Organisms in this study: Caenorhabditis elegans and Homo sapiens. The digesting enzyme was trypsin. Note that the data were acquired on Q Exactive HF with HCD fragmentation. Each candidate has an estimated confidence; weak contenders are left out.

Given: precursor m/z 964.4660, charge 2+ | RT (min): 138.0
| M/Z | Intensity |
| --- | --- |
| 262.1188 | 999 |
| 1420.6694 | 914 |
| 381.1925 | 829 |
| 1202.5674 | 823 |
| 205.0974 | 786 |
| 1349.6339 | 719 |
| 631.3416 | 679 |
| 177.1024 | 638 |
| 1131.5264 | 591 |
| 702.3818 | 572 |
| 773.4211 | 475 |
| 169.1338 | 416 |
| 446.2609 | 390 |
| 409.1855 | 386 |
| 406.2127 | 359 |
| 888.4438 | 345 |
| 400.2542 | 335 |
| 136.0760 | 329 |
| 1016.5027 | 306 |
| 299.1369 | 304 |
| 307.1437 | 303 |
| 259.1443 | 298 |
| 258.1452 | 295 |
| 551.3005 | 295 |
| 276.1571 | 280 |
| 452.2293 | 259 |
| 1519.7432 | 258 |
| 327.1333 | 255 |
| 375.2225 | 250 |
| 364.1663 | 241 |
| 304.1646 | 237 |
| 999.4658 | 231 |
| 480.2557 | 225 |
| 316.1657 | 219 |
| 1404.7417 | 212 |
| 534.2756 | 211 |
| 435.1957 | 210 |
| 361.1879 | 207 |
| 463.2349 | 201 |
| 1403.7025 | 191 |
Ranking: {"GFGFVAFADQDAAGQAVEK": 0.99}
Mods: none; Elemental formula: C87H126N22O28; Theoretical neutral mass: 1926.9112 Da; Precursor error: +3.2 ppm; Share of listed intensity explained: 68%; Bond coverage: 15 of 18; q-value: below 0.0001; From protein: Polyadenylate-binding protein (pab-2, Q19579); Residues: 279-297; Residues whose order the peaks leave open: G1-F2, G14-Q15, E18-K19
Explained peaks: a2 = 177.1024; b2 = 205.0974; y2-H2O = 258.1452; b3 = 262.1188; y2 = 276.1571; internal GFV = 304.1646; y3 = 375.2225; a4 = 381.1925; b4 = 409.1855; y4 = 446.2609; y6 = 631.3416; y7 = 702.3818; y8 = 773.4211; y9 = 888.4438; y10-NH3 = 999.4658; y10 = 1016.5027; y11 = 1131.5264; y12 = 1202.5674; y13 = 1349.6339; y14 = 1420.6694; y15 = 1519.7432